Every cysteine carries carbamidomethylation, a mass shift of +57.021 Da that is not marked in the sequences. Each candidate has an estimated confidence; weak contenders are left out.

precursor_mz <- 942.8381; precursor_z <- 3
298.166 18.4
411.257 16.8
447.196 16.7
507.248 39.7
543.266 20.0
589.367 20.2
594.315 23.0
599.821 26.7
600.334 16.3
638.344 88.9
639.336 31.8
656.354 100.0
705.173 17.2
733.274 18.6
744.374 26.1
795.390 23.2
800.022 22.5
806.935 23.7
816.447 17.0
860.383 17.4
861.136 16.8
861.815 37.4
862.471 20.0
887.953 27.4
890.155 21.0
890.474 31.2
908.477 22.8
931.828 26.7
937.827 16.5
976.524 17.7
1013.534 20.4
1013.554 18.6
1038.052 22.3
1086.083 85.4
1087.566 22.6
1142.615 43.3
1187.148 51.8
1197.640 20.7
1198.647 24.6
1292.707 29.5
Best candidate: ASSPLSLPPVTHLDLTPSPDVPLTIMK
Match confidence: 60%
Runners-up: none close
Measured neutral mass: 2825.492 Da
Peaks accounted for: 1013.554: y9; 1197.640: y11; 1086.083: y20++; 1142.615: y21++; 861.136: y24+++; 543.266: b6; 656.354: b7; 594.315: b12++; 1013.534: b20++; 638.344: b7-H2O; 411.257: internal PLSL; 1198.647: y11 isotope

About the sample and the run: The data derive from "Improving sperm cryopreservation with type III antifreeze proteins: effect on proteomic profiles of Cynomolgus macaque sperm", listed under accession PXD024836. Sample conditions: organism: Macaca fascicularis; material: sperm. The protein sample was treated with trypsin for digestion. Instrument for these spectra: timsTOF Pro.